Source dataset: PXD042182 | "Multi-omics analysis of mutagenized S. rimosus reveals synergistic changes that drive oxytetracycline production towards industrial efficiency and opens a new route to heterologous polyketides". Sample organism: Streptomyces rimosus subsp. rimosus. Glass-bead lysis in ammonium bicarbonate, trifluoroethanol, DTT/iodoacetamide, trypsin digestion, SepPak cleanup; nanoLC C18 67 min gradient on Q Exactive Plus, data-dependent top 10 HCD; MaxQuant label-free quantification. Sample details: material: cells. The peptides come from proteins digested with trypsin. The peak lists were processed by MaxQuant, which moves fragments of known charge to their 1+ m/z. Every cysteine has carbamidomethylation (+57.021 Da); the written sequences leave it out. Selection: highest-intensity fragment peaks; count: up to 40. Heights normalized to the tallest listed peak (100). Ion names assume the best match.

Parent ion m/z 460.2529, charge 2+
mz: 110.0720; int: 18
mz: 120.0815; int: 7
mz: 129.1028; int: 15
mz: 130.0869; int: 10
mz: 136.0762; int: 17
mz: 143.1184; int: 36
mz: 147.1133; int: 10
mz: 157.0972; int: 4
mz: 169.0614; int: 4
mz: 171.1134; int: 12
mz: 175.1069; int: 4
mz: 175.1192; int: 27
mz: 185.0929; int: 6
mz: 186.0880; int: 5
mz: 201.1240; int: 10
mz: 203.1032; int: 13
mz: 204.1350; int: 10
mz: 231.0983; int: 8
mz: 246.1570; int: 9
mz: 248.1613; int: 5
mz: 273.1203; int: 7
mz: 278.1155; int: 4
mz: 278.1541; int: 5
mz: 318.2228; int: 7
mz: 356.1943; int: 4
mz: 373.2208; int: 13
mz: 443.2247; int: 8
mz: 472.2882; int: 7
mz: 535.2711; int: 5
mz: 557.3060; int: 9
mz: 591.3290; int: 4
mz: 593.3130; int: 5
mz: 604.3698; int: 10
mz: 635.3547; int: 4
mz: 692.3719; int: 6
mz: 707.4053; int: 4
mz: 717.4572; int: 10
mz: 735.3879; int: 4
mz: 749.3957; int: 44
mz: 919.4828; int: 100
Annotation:
175.1192 y1 +R
373.2208 y3 +PT
472.2882 y4 +V
635.3547 y5 +Y
692.3719 y6 +G
749.3957 y7 +G
171.1134 b2 +GL
356.1943 y3-NH3
143.1184 a2
278.1155 internal GGY
136.0762 immonium Y
Proposed sequence: GLGGYVPTR (99%)
Molecular formula: C41H66N12O12 | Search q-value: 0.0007 | From protein: Pyruvate dehydrogenase E1 component (aceE1, A0ABY3Z6V9) | Residues: 474-482 | Order not fixed by the main ion series: G1-L2, P7-T8